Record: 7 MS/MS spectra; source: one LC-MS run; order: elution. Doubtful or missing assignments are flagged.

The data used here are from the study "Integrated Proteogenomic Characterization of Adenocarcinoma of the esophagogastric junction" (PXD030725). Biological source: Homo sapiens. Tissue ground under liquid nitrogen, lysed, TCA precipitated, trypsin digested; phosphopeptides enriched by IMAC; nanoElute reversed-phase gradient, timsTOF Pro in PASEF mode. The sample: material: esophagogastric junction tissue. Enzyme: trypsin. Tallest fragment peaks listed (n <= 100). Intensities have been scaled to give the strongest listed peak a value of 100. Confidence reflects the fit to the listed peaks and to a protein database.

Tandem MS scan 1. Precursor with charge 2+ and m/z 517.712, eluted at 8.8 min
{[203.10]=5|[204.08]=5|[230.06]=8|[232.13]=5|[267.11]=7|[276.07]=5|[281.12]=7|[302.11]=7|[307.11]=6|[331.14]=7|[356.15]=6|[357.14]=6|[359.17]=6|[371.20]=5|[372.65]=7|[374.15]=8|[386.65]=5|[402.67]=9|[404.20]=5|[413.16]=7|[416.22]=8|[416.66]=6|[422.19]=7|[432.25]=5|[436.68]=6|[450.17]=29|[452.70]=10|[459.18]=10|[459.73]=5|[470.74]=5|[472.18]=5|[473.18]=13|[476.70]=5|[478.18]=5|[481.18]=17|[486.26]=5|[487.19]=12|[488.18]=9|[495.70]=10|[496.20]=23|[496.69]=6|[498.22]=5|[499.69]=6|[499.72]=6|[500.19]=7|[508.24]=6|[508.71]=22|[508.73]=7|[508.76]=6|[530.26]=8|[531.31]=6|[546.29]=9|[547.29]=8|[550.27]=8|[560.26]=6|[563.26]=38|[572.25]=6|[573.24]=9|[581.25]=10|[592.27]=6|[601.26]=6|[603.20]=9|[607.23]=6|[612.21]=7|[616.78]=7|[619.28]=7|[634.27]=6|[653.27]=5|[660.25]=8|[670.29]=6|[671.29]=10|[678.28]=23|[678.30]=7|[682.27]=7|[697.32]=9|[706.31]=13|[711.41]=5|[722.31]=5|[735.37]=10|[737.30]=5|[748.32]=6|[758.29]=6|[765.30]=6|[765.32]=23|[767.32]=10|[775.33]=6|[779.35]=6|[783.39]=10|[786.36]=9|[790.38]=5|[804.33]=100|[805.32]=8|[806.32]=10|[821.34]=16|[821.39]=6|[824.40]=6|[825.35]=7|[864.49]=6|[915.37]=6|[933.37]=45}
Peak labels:
450.17	y(3)
563.26	y(4)
678.28	y(5)
374.15	y(6)^2+
804.33	y(7)
402.67	y(7)^2+
933.37	y(8)
357.14	b(4)
203.10	a(2)
508.71	prec-H2O^2+
Sequence: TEGS(-h2o)DLC(cam)DR [low]

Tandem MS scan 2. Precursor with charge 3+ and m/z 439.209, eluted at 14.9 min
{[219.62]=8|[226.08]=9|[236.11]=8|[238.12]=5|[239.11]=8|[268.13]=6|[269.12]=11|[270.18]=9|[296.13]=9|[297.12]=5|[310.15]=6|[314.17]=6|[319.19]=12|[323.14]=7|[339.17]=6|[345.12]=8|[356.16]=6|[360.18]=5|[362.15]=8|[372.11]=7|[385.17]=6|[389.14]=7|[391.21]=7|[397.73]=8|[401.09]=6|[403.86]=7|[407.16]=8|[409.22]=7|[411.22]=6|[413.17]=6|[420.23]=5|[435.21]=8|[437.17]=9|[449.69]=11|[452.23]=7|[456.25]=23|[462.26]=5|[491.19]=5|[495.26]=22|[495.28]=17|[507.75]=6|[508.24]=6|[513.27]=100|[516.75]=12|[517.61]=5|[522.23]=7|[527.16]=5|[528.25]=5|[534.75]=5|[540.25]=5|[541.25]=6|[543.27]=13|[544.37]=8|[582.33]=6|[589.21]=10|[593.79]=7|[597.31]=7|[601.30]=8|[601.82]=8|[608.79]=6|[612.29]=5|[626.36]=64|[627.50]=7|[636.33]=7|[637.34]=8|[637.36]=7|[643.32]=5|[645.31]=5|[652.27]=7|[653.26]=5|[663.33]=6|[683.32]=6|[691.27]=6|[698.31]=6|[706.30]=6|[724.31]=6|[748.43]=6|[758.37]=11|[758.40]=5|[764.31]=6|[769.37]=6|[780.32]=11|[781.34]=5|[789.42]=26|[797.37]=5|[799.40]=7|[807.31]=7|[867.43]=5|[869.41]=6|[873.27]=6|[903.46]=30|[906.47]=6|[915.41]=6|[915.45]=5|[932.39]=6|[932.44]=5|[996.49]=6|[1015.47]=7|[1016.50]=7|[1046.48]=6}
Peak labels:
456.25	y(4)
513.27	y(5)
626.36	y(6)
789.42	y(7)
903.46	y(8)
452.23	y(8)^2+
507.75	y(9)^2+
543.27	y(10)^2+
593.79	y(11)^2+
219.62	y(4)-H2O^2+
495.26	y(5)-H2O
996.49	y(9)-H2O
534.75	y(10)-NH3^2+
296.13	int. GHT
297.12	int. AE(-h2o)N
389.14	int. E(-h2o)NY
409.22	int. LGHT
508.24	y(9)^2+ M+1
Sequence: ETAE(-h2o)NYLGHTAK [moderate]; or ET(-h2o)AENYLGHTAK [very low]
The site of the modification is ambiguous.

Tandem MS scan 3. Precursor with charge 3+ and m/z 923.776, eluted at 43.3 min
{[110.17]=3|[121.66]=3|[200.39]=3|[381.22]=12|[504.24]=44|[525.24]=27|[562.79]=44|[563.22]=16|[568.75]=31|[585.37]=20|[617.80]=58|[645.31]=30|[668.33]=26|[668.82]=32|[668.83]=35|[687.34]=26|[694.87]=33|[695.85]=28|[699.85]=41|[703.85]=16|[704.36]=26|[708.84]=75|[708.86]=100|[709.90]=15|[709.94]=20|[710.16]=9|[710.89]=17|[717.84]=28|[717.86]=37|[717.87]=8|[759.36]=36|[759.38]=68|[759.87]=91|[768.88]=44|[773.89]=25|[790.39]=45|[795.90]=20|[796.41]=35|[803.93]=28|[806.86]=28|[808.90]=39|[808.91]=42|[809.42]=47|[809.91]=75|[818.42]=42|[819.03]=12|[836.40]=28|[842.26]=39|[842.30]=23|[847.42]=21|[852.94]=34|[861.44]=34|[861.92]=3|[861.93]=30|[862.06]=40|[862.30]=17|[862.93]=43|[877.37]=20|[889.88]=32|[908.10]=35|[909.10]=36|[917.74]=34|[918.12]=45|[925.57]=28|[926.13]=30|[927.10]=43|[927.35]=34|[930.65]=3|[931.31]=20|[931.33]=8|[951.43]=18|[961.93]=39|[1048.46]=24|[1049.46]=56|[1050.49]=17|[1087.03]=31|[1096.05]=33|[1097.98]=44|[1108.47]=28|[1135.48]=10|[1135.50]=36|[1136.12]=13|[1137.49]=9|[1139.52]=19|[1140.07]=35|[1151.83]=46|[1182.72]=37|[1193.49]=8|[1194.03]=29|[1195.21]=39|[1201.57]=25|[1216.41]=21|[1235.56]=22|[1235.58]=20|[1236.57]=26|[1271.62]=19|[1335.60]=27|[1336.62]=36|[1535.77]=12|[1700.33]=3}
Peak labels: -
Sequence: no peptide assigned

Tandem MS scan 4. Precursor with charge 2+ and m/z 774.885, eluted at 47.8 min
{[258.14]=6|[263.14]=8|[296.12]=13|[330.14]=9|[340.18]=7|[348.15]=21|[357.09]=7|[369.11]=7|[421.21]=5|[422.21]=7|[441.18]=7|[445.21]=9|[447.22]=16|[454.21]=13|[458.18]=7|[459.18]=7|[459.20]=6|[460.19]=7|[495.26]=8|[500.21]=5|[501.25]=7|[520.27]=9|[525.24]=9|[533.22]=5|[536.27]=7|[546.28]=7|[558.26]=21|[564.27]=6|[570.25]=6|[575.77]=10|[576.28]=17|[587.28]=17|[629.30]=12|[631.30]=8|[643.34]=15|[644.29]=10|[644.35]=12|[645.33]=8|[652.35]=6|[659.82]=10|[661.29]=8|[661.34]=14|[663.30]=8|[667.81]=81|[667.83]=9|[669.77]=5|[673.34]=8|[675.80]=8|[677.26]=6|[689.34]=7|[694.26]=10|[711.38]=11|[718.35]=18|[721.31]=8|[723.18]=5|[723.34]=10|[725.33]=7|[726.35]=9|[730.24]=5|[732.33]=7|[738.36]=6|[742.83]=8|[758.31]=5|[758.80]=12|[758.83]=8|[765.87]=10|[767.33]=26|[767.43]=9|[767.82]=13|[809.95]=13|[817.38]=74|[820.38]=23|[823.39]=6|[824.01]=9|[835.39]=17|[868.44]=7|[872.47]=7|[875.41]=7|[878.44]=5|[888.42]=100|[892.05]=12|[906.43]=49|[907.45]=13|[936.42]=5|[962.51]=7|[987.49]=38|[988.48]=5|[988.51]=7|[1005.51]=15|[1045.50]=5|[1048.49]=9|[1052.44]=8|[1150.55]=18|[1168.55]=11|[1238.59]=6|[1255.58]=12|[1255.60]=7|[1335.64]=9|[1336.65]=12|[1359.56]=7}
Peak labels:
587.28	y(5)
817.38	y(7)
888.42	y(8)
987.49	y(9)
1150.55	y(10)
667.81	y(12)^2+
718.35	y(13)^2+
962.51	b(9)
570.25	y(5)-NH3
643.34	b(6)-H2O
765.87	prec-H2O^2+
421.21	int. SYVA
447.22	int. PSYV
Sequence: ITPSYVAFT(-h2o)PEGER [moderate]; or ITPS(-h2o)YVAFTPEGER [very low]
The site of the modification is ambiguous.

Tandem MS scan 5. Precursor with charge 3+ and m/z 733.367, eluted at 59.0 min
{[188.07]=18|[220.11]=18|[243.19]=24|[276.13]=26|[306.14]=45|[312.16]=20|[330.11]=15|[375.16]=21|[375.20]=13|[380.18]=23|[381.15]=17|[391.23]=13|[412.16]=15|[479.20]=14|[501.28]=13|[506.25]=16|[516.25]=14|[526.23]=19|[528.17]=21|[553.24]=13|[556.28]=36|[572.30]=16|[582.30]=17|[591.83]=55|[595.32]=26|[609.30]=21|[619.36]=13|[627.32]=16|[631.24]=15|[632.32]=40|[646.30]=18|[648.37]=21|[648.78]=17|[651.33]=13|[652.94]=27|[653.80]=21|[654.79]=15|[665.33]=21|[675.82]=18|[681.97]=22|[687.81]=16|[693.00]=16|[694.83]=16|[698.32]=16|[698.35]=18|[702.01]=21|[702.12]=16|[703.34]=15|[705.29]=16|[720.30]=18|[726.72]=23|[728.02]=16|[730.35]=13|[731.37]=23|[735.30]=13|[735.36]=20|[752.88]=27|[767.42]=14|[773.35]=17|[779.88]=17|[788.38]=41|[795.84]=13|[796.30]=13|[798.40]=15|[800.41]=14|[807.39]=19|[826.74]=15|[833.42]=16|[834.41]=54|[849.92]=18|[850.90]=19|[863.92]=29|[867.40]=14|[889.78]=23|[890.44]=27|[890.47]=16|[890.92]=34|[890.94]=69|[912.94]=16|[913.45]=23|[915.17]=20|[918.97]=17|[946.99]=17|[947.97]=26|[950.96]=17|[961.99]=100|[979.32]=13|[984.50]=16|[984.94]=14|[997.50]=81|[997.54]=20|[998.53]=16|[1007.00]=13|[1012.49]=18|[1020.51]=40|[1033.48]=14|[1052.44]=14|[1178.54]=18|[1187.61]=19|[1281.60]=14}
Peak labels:
276.13	y(2)
375.20	y(3)
506.25	y(9)^2+
833.42	y(15)^2+
890.44	y(16)^2+
946.99	y(17)^2+
1020.51	y(18)^2+
306.14	b(3)
1187.61	b(11)
798.40	b(15)^2+
961.99	b(18)^2+
997.50	b(19)^2+
646.30	y(12)-H2O^2+
516.25	b(5)-NH3
Sequence: TGFINLDKPSNPSSHEVVAW [high]

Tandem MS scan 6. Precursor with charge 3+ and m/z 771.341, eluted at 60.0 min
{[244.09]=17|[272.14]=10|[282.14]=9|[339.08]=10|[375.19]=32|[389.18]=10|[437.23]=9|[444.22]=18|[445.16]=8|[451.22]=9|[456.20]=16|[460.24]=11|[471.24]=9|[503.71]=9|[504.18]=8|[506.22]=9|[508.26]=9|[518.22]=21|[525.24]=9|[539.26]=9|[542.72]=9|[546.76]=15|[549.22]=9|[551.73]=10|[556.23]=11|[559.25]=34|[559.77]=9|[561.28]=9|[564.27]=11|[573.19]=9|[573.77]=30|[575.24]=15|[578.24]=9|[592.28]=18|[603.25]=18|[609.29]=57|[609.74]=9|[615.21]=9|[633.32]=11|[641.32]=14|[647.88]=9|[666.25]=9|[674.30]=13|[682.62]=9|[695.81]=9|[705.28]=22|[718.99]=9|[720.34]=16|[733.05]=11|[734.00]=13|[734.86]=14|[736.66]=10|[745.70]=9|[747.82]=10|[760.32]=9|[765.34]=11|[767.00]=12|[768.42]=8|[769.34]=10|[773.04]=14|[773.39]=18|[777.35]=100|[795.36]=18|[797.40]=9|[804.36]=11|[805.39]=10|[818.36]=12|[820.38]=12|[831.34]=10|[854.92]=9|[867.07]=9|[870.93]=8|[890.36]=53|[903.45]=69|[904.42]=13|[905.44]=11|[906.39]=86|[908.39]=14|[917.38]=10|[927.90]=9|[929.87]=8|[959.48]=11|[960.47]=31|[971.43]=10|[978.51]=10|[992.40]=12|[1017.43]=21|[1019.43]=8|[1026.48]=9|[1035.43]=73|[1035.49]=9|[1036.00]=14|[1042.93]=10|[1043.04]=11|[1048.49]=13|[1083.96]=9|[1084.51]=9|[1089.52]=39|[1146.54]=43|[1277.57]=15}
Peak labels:
375.19	y(3)
609.29	y(5)
720.34	y(6)
777.35	y(7)
389.18	y(7)^2+
906.39	y(8)
1035.43	y(9)
518.22	y(9)^2+
705.28	y(13)^2+
641.32	b(5)
903.45	b(7)
960.47	b(8)
1089.52	b(9)
1146.54	b(10)
573.77	b(10)^2+
1277.57	b(11)
444.22	y(4)-H2O
592.28	y(5)-NH3
760.32	y(7)-NH3
1017.43	y(9)-H2O
575.24	y(10)-NH3^2+
603.25	y(11)-H2O^2+
437.23	b(4)-H2O
765.34	prec-H2O^3+
244.09	int. GEG
Sequence: AFVHWYVGEGMEEGE(-h2o)FSEAR [moderate]; or AFVHWYVGEGMEEGEFS(-h2o)EAR [very low]
The site of the modification is ambiguous.

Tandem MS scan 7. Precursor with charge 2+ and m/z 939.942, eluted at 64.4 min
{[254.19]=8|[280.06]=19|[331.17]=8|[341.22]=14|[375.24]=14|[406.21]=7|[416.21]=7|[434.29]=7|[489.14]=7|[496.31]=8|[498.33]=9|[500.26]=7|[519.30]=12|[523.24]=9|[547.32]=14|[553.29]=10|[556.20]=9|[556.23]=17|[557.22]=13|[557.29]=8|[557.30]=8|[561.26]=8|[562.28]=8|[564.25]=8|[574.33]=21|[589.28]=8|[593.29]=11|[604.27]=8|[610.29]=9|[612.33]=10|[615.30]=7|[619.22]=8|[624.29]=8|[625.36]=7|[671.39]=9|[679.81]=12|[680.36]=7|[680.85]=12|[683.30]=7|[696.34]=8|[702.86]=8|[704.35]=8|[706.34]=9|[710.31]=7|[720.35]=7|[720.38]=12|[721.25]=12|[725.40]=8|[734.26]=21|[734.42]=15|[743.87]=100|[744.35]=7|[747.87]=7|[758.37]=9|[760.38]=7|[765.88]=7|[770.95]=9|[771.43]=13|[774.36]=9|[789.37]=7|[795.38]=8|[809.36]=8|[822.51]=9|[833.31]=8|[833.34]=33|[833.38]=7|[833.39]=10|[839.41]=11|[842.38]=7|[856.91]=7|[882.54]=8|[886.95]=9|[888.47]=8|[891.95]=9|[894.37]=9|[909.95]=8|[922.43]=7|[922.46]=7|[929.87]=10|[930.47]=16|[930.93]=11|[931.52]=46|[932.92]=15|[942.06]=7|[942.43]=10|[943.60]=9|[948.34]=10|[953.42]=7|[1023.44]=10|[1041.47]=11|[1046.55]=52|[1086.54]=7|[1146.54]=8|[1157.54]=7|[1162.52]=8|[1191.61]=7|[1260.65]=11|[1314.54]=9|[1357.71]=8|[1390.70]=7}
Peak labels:
547.32	y(5)
931.52	y(9)
1046.55	y(10)
1260.65	y(12)
743.87	y(14)^2+
280.06	b(2)
734.26	b(6)
833.34	b(7)
1314.54	b(12)-H2O
930.93	prec-H2O^2+
556.23	int. PEDVD
Sequence: C(triox)QLPEDVDPTSVTSALR [low]